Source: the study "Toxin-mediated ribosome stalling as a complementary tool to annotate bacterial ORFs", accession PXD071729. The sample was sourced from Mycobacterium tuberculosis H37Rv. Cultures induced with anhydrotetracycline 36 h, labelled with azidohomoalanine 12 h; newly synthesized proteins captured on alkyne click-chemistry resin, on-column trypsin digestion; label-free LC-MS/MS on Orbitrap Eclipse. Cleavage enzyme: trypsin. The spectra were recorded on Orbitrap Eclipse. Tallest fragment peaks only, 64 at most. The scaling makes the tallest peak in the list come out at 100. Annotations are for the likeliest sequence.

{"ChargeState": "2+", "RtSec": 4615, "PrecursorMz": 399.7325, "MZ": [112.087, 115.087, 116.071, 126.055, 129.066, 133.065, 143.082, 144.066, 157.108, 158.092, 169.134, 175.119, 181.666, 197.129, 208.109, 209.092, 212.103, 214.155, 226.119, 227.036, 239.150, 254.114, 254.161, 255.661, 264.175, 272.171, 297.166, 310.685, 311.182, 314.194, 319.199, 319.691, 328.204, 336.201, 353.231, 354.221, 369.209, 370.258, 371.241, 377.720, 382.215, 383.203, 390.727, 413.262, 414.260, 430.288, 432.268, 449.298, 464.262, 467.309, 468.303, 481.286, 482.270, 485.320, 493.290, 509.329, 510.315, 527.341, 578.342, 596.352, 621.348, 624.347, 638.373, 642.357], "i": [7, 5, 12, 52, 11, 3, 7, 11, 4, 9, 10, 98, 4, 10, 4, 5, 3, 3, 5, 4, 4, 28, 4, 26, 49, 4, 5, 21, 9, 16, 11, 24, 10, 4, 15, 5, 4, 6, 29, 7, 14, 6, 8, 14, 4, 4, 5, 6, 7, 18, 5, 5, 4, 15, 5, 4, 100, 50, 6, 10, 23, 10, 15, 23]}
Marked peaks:
- y1, 175.12
- y6, 642.36
- b2, 254.16
- b6, 624.35
- y1-H2O, 157.11
- y1-NH3, 158.09
- b4-H2O, 432.27
- a6, 596.35
- parent-H2O^2+, 390.73
- imm. R-NH3, 112.09
Sequence: RPPVSSR
How sure: about even
Other possibilities: none in contention
Measured neutral mass: 797.450 Da